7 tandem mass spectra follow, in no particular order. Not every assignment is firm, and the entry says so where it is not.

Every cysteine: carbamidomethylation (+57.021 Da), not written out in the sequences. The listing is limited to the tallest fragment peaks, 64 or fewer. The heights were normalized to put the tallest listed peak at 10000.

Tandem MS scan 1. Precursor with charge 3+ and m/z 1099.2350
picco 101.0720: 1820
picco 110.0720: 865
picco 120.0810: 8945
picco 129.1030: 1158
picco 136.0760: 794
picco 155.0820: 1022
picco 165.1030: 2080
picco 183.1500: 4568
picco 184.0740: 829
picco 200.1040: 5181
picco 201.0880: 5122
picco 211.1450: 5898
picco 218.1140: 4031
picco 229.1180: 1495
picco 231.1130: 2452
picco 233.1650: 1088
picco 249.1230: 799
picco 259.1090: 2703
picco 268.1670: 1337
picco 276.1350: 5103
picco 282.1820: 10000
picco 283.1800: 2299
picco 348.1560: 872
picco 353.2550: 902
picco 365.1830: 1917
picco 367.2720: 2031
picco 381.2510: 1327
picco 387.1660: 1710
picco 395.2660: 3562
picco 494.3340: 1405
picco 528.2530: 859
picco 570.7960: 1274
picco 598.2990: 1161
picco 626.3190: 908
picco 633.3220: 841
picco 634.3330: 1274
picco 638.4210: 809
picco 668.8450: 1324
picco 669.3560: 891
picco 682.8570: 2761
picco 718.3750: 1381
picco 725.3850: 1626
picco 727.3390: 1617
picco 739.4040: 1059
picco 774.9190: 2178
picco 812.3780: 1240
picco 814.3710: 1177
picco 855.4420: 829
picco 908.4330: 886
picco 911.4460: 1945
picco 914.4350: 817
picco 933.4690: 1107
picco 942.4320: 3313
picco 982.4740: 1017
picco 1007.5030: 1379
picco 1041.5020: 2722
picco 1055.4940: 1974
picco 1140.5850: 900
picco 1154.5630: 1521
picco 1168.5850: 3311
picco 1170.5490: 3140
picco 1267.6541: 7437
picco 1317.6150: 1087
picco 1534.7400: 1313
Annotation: 218.11 is y2 +QA | 365.18 is y3 +F | 812.38 is b7 | 911.45 is b8 +V | 1055.49 is b10 +SG | 528.25 is b10^2+ | 1168.59 is b11 +I | 1267.65 is b12 +V | 634.33 is b12^2+ | 682.86 is b13^2+ +P | 739.40 is b14^2+ +L | 774.92 is b15^2+ +A | 200.10 is y2-H2O | 201.09 is y2-NH3 | 348.16 is y3-NH3 | 233.17 is a2 | 1140.59 is a11 | 282.18 is internal PLA | 381.25 is internal VPLA | 395.27 is internal PLAL | 494.33 is internal PLALV | 598.30 is internal PGKWE | 727.34 is internal PGKWEE | 101.07 is imm Q | 110.07 is imm H | 120.08 is imm F
Ranking:
* IFGPEMHVSGIVPLALVPGKWEESGAVEFQA selected as M+1 - 0.90
Intensity explained: 53%; From protein: ATP citrate synthase (NCU06783, V5IN52); Species: Neurospora crassa; Residues the ladder does not order: I1-H7, S9-G10, L16-E28, Q30-A31

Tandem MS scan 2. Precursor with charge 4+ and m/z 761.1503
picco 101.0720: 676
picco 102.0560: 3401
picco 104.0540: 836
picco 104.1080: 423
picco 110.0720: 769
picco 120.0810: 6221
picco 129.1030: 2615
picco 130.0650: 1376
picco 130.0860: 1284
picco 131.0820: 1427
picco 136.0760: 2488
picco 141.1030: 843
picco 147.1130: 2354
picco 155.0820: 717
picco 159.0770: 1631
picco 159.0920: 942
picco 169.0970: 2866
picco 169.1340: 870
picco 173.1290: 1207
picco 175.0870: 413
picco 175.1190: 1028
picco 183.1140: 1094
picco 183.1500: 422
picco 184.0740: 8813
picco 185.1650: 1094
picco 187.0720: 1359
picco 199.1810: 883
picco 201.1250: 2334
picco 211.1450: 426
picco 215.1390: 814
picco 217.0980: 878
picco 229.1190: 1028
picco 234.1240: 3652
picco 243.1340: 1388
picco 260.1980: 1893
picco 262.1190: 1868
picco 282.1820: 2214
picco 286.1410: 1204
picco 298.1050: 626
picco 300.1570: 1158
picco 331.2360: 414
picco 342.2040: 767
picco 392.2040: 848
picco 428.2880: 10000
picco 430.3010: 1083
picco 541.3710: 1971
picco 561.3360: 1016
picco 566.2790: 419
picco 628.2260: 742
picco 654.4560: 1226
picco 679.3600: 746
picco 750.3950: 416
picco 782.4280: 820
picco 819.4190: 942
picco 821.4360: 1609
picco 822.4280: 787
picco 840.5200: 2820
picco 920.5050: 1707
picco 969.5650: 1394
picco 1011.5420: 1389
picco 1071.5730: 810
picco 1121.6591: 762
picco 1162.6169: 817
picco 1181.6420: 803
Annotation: 147.11 is y1 +K | 260.20 is y2 +L | 331.24 is y3 +A | 428.29 is y4 +P | 541.37 is y5 +L | 654.46 is y6 +L | 840.52 is y8 +GE | 969.57 is y9 +E | 159.08 is b2 +SA | 129.10 is y1-H2O | 130.09 is y1-NH3 | 131.08 is a2 | 282.18 is internal LPA | 286.14 is internal VEG | 300.16 is internal GEL | 342.20 is internal VLE | 566.28 is internal PTVMH | 679.36 is internal PTVMHI | 102.06 is imm E | 104.05 is imm M | 110.07 is imm H | 120.08 is imm F
Ranking:
* SASSNDTFPTVMHIAAVLEVEGELLPALK selected as M+2 - 0.85
* other - 0.15
Intensity explained: 46%; From protein: fumarate hydratase (tca-14, Q7S3Z6); Species: Neurospora crassa; Residues the ladder does not order: S1-A2, S3-V20, G22-E23

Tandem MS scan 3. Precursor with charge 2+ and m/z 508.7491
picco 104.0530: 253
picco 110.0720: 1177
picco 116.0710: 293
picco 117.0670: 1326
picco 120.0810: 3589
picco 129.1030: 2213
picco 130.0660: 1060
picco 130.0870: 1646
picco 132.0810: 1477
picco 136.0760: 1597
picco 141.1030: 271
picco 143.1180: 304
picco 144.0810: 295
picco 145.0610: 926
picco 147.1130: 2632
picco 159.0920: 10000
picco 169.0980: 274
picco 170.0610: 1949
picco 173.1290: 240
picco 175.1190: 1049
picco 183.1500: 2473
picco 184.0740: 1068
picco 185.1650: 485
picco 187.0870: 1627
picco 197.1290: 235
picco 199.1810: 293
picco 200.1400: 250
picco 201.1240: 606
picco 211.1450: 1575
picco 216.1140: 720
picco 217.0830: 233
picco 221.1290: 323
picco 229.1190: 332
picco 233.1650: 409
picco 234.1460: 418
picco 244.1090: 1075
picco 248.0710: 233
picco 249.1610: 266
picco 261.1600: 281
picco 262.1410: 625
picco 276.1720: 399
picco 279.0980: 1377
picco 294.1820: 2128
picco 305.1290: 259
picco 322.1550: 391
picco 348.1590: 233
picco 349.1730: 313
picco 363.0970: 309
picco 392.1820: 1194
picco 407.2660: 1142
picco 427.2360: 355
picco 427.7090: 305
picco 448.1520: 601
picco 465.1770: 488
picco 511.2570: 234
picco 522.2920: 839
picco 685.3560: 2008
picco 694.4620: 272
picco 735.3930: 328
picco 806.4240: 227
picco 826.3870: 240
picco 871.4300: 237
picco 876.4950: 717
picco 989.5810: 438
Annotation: 147.11 is y1 +K | 294.18 is y2 +F | 407.27 is y3 +L | 522.29 is y4 +D | 685.36 is y5 +Y | 871.43 is y6 +W | 145.06 is b2 +SG | 129.10 is y1-H2O | 130.09 is y1-NH3 | 276.17 is y2-H2O | 427.71 is y6-NH3^2+ | 117.07 is a2 | 201.12 is internal DL-CO | 216.11 is internal GW-CO | 229.12 is internal DL | 233.17 is internal LF-CO | 244.11 is internal GW | 261.16 is internal LF | 279.10 is internal YD | 392.18 is internal YDL | 465.18 is internal WYD | 120.08 is imm F | 136.08 is imm Y | 159.09 is imm W
Ranking:
* SGWYDLFK selected as M+1 - 0.99
Intensity explained: 61%; From protein: Cytochrome P450 (NCU11030, A7UVU5); Species: Neurospora crassa; Residues the ladder does not order: S1-G2

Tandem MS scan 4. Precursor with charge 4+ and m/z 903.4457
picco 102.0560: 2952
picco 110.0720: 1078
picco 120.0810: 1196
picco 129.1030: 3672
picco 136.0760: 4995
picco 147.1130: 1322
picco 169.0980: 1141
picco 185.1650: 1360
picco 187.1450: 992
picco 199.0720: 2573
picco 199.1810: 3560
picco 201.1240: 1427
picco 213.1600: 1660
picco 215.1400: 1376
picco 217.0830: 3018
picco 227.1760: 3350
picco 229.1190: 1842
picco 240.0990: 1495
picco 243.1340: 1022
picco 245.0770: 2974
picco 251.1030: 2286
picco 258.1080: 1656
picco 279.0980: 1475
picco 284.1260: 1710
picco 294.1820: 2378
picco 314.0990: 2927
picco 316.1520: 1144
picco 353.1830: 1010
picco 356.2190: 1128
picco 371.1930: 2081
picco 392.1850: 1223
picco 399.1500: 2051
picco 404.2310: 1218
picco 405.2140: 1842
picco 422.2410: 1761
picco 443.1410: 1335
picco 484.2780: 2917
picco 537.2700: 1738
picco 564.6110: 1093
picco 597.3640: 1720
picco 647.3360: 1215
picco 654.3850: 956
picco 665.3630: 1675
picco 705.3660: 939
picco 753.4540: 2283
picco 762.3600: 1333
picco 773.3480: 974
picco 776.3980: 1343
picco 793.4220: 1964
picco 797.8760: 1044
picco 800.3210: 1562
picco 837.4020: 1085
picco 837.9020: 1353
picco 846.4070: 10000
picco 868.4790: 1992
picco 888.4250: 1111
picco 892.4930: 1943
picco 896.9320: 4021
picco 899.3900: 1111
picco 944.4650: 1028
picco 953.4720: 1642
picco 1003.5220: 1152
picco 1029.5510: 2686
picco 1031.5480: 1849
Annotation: 147.11 is y1 +K | 294.18 is y2 +F | 422.24 is y3 +Q | 537.27 is y4 +D | 665.36 is y5 +K | 793.42 is y6 +Q | 892.49 is y7 +V | 1029.55 is y8 +H | 647.34 is y10^2+ +TY | 762.36 is y12^2+ +DD | 797.88 is y13^2+ +A | 846.41 is y14^2+ +P | 564.61 is y14^3+ | 896.93 is y15^2+ +T | 953.47 is y16^2+ +L | 227.18 is b2 +IL | 356.22 is b3 +E | 484.28 is b4 +Q | 597.36 is b5 +L | 654.39 is b6 +G | 753.45 is b7 +V | 868.48 is b8 +D | 1031.55 is b9 +Y | 129.10 is y1-H2O | 404.23 is y3-H2O | 405.21 is y3-NH3 | 776.40 is y6-NH3 | 837.40 is y14-H2O^2+ | 837.90 is y14-NH3^2+ | 888.43 is y15-NH3^2+ | 944.47 is y16-H2O^2+ | 199.18 is a2 | 169.10 is internal PA | 185.17 is internal VL-CO | 187.15 is internal LT-CO | 199.07 is internal ES-H2O | 201.12 is internal ID-CO | 213.16 is internal VL | 215.14 is internal LT | 217.08 is internal ES | 229.12 is internal ID | 240.10 is internal EQ-H2O | 243.13 is internal LE | 245.08 is internal DE | 251.10 is internal DY-CO | 258.11 is internal EQ | 279.10 is internal DY | 284.13 is internal PAD | 316.15 is internal SEV | 353.18 is internal LEQ-H2O | 371.19 is internal LEQ | 392.19 is internal DYI | 399.15 is internal PADD | 102.06 is imm E | 110.07 is imm H | 120.08 is imm F | 136.08 is imm Y
Ranking:
* ILEQLGVDYIDESEVLTPADDTYHVQKDQFK selected as M+2 - 0.99
Intensity explained: 92%; From protein: Probable pyridoxal 5'-phosphate synthase subunit pdx-1 (pdx-1, Q9C1K6); Species: Neurospora crassa; Residues the ladder does not order: I10-V15, T22-Y23

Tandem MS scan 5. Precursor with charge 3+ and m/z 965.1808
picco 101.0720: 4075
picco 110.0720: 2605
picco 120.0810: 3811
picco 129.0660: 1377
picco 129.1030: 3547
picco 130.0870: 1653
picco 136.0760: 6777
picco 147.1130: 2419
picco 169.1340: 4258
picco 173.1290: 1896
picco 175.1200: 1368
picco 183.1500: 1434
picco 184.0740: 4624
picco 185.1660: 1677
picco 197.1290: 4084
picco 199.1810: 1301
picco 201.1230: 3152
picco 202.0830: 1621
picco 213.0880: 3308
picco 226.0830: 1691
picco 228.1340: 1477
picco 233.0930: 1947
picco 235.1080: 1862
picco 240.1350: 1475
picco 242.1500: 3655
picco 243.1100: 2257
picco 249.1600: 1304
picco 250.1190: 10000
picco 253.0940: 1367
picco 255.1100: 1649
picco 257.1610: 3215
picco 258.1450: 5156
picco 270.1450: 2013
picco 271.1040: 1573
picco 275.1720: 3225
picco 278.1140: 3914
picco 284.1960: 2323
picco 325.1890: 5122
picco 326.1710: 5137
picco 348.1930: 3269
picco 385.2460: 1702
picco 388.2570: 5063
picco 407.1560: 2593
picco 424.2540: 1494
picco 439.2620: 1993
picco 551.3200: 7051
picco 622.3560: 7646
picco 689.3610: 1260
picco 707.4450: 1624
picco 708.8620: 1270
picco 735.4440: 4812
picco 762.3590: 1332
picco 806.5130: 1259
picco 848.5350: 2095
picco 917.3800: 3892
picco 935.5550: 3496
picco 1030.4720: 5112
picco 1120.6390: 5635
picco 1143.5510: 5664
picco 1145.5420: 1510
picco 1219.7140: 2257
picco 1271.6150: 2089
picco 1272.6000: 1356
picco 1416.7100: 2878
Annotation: 147.11 is y1 +K | 275.17 is y2 +Q | 388.26 is y3 +L | 551.32 is y4 +Y | 622.36 is y5 +A | 735.44 is y6 +I | 848.54 is y7 +I | 935.56 is y8 +S | 1120.64 is y10 +GQ | 1219.71 is y11 +V | 278.11 is b2 +NY | 407.16 is b3 +E | 917.38 is b7 | 1030.47 is b8 +I | 1143.55 is b9 +I | 1271.62 is b10 +Q | 129.10 is y1-H2O | 130.09 is y1-NH3 | 257.16 is y2-H2O | 258.15 is y2-NH3 | 250.12 is a2 | 173.13 is internal SL-CO | 184.07 is internal NS-H2O | 201.12 is internal SL | 202.08 is internal NS | 235.11 is internal AY | 242.15 is internal IQ | 243.11 is internal QN | 348.19 is internal IAY | 385.25 is internal SIIA | 101.07 is imm Q | 110.07 is imm H | 136.08 is imm Y
Ranking:
* NYEEMLHIIQNSSLVGQSIIAYLQK selected as M+2 - 0.90
Intensity explained: 66%; From protein: Coatomer subunit alpha (NCU10066, Q7S028); Species: Neurospora crassa; Residues the ladder does not order: N1-Y2, E4-H7, N11-L14, G16-Q17

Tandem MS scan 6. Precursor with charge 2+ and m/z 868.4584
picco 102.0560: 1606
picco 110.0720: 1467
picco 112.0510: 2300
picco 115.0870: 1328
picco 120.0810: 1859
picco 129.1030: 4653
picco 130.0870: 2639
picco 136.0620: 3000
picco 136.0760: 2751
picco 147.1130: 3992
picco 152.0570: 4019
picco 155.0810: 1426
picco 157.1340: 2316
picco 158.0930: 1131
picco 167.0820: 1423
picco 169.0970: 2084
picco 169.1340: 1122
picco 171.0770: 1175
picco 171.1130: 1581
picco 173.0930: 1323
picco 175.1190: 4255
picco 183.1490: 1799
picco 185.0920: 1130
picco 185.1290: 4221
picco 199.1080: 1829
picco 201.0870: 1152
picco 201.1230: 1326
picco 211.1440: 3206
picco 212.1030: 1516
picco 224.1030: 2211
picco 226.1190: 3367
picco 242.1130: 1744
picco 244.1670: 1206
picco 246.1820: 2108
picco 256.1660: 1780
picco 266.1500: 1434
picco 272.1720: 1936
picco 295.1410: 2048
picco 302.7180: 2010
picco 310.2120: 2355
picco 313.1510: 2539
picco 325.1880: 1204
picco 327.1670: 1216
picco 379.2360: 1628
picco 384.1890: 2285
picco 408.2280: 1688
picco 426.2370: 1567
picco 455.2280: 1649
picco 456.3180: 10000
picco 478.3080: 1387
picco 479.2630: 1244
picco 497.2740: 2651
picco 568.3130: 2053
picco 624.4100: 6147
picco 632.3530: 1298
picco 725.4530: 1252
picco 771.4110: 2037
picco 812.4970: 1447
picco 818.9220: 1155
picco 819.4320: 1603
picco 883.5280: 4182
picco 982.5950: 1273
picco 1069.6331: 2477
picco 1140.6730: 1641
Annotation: 147.11 is y1 +K | 246.18 is y2 +V | 456.32 is y4 +PL | 624.41 is y6 +PA | 725.45 is y7 +T | 812.50 is y8 +S | 883.53 is y9 +A | 982.60 is y10 +V | 1069.63 is y11 +S | 1140.67 is y12 +A | 185.13 is b2 +LA | 256.17 is b3 +A | 129.10 is y1-H2O | 130.09 is y1-NH3 | 325.19 is b4-H3PO4 | 426.24 is b5-H3PO4 | 497.27 is b6-H3PO4 | 568.31 is b7-H3PO4 | 157.13 is a2 | 266.15 is internal PAP | 310.21 is internal PLV | 379.24 is internal PAPL
Ranking:
* LAAS[+79.9663]TAASVASTPAPLVK selected as M+1 - 0.50
* LAAST[+79.9663]AASVASTPAPLVK selected as M+1 - 0.50
Positional isomers that this scan does not fully resolve.
From protein: Myb transcription factor (NCU02315, V5ILL9); Species: Neurospora crassa

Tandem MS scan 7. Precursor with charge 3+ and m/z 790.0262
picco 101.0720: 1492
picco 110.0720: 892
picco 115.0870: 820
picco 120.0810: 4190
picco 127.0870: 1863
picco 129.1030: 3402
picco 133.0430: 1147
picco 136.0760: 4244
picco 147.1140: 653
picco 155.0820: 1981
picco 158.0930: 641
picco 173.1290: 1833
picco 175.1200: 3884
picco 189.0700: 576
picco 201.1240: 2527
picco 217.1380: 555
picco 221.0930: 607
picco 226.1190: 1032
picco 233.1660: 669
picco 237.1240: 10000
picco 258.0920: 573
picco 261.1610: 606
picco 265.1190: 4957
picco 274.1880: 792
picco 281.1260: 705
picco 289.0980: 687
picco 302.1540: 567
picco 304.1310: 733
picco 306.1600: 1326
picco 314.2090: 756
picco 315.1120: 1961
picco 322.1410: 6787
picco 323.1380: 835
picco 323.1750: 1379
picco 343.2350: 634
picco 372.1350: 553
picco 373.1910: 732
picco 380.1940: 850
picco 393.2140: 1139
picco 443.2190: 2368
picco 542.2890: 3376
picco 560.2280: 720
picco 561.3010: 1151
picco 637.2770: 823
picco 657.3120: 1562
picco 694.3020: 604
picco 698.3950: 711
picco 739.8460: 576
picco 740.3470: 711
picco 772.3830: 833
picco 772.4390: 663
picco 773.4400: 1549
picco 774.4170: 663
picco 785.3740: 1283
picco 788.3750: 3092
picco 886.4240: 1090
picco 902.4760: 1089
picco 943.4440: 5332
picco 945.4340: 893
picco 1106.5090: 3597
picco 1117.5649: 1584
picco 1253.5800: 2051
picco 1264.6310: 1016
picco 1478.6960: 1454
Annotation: 175.12 is y1 +R | 306.16 is y2 +M | 443.22 is y3 +H | 542.29 is y4 +V | 657.31 is y5 +D | 785.37 is y6 +Q | 886.42 is y7 +T | 943.44 is y8 +G | 1106.51 is y9 +Y | 1253.58 is y10 +F | 1478.70 is y12 +PQ | 739.85 is y12^2+ | 788.38 is y13^2+ +P | 945.43 is y16^2+ +PCG | 265.12 is b2 +TY | 322.14 is b3 +G | 158.09 is y1-NH3 | 304.13 is b3-H2O | 237.12 is a2 | 127.09 is internal GP-CO | 155.08 is internal GP | 221.09 is internal YG | 226.12 is internal PQ | 258.09 is internal PC | 315.11 is internal GPC | 323.18 is internal PPQ | 372.14 is internal GPCG | 373.19 is internal PQF | 380.19 is internal GPPQ | 637.28 is internal PCGPPQ | 101.07 is imm Q | 110.07 is imm H | 120.08 is imm F | 133.04 is imm C(cam) | 136.08 is imm Y | 740.35 is y12^2+ isotope
Ranking:
* TYGVGPCGPPQFYGTQDVHMR selected as M+1 - 0.99
Intensity explained: 74%; From protein: serine C-palmitoyltransferase (NCU06870, Q7S0A8); Species: Neurospora crassa; Residues the ladder does not order: T1-Y2, V4-G5, P6-G8, P10-Q11

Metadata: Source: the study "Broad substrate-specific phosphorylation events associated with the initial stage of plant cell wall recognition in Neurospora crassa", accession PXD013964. Derived from Neurospora crassa. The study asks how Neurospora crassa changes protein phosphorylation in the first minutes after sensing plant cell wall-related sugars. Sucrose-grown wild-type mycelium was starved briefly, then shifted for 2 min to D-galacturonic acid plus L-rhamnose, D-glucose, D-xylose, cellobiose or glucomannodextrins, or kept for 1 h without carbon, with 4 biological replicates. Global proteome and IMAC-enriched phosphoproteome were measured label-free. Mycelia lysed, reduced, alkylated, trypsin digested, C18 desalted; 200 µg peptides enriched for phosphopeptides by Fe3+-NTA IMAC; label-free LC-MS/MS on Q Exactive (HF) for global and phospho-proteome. Digest: trypsin.